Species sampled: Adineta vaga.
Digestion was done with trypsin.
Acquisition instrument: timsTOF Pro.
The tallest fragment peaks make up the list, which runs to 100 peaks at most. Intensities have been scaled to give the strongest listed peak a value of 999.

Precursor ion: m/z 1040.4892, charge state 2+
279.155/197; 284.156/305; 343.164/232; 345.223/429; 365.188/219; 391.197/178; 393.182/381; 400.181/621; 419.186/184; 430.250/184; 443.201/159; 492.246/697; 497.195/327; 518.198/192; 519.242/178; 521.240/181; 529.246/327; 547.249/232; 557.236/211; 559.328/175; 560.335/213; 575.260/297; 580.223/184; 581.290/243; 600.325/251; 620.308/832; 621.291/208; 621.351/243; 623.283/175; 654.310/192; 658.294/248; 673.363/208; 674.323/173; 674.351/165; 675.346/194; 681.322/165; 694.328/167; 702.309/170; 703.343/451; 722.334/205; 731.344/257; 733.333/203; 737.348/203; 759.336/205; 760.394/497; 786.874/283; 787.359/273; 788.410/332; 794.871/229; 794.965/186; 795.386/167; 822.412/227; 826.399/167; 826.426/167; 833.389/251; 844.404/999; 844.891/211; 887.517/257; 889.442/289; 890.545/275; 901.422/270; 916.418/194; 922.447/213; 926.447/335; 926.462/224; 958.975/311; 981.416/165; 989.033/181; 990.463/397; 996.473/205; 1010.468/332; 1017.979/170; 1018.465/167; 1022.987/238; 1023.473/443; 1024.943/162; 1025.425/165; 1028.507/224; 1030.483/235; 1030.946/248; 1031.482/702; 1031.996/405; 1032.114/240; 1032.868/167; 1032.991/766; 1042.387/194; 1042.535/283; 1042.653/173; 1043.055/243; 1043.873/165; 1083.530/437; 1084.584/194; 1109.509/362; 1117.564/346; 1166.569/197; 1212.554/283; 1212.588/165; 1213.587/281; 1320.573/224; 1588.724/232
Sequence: TGAYVQTFEGHESDVNAVR
Chance of being right: 99%
Next best: none
PTMs: none | Monoisotopic mass: 2078.9657 Da | Error: -0.9 ppm | Matched intensity: 31% | Bonds covered: 9 of 18
Peak labels: y15²⁺ 844.404 | b6 620.308 | p-H2O²⁺ 1031.482 | b5 492.246 | int(DVNA) 400.181 | y7 760.394 | b7-H2O 703.343 | y10 1083.530 | y3 345.223 | p-NH3²⁺ 1031.996 | b4 393.182 | y8 889.442 | y11 1212.554 | y14 1588.724 | y14²⁺ 794.871 | b12 1320.573 | y6 673.363 | y13-NH3²⁺ 722.334 | int(YVQ) 391.197